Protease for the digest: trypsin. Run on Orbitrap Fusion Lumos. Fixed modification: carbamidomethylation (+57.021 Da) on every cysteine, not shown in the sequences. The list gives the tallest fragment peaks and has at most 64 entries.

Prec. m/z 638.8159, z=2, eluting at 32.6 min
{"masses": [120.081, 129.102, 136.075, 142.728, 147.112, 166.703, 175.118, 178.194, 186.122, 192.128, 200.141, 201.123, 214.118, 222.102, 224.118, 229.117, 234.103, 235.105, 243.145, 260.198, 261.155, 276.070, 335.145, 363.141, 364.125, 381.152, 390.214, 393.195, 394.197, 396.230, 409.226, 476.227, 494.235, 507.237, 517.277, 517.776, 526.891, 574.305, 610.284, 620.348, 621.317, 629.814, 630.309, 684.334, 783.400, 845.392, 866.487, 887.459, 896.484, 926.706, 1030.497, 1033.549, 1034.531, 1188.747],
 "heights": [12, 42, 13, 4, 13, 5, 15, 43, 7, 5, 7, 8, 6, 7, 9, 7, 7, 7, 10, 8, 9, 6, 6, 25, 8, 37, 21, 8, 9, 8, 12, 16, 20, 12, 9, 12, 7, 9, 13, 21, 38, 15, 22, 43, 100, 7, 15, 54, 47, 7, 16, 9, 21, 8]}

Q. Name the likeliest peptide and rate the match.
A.
#1 ENHLVSTFSSR (0.99)

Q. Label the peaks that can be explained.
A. 120.081 [imm. F] | 175.118 [y1] | 235.105 [int. FS] | 363.141 [b3-H2O] | 364.125 [b3-NH3] | 381.152 [b3] | 476.227 [b4-H2O] | 494.235 [b4] | 517.277 [y9(2+)] | 574.305 [y10(2+)] | 629.814 [parent-H2O(2+)] | 630.309 [parent-NH3(2+)] | 684.334 [y6] | 783.400 [y7] | 896.484 [y8] | 1033.549 [y9]

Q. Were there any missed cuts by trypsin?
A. None were missed.

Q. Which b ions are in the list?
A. b3 and b4.